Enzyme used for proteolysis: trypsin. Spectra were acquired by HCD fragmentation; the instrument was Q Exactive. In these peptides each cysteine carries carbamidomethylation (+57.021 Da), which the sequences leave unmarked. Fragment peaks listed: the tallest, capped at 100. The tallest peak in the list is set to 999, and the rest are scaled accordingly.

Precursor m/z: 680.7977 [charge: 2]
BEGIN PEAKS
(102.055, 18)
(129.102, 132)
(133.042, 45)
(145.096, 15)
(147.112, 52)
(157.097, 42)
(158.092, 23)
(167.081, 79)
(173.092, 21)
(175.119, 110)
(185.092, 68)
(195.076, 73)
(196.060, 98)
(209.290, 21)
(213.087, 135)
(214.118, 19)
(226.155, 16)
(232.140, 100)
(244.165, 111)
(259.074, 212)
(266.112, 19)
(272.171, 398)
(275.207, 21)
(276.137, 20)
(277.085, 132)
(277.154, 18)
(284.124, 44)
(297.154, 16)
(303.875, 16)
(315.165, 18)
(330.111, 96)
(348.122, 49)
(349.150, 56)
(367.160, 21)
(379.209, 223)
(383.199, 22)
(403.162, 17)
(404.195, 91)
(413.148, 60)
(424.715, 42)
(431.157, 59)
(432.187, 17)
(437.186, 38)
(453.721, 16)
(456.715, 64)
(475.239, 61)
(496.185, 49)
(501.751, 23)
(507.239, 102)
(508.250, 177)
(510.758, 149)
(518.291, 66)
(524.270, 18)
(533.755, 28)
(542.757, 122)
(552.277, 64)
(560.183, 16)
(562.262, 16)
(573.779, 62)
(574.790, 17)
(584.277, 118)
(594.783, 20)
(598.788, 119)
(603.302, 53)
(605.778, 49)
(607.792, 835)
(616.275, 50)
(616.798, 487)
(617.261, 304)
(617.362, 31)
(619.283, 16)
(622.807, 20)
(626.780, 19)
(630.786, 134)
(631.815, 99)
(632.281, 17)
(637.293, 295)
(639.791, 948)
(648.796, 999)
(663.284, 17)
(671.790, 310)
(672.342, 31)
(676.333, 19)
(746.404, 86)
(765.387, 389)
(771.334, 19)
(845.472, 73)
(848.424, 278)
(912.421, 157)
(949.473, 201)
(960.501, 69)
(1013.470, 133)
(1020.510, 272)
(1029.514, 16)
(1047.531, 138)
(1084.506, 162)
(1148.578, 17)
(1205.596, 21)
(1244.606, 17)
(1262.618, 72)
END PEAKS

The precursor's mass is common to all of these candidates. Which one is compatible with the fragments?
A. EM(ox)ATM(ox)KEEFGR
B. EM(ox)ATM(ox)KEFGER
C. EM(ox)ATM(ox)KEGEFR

Answer: A
Matches among the b and y ions: 16 for A, 14 for B and 14 for C.

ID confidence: confident
Labelled peaks: y1+ at 175.119 | y2+ at 232.140 | y3+ at 379.209 | y4+ at 508.250 | y5+ at 637.293 | y6+ at 765.387 | y6++ at 383.199 | y7+ at 912.421 | y7++ at 456.715 | y8+ at 1013.470 | y8++ at 507.239 | y9+ at 1084.506 | y9++ at 542.757 | y10++ at 616.275 | b2+ at 277.085 | b3+ at 348.122 | y1-NH3+ at 158.092 | y5-H2O+ at 619.283 | y7-CH4SO+ at 848.424 | y7-CH4SO++ at 424.715 | y8-CH4SO+ at 949.473 | y8-CH4SO++ at 475.239 | y9-CH4SO+ at 1020.510 | y9-CH4SO++ at 510.758 | y9-H2O++ at 533.755 | y10-CH4SO++ at 584.277 | b2-CH4SO+ at 213.087 | b2-H2O+ at 259.074 | b3-CH4SO+ at 284.124 | b3-H2O+ at 330.111 | b4-H2O+ at 431.157 | a1+ at 102.055 | parent-CH4SO++ at 648.796 | parent-H2O++ at 671.790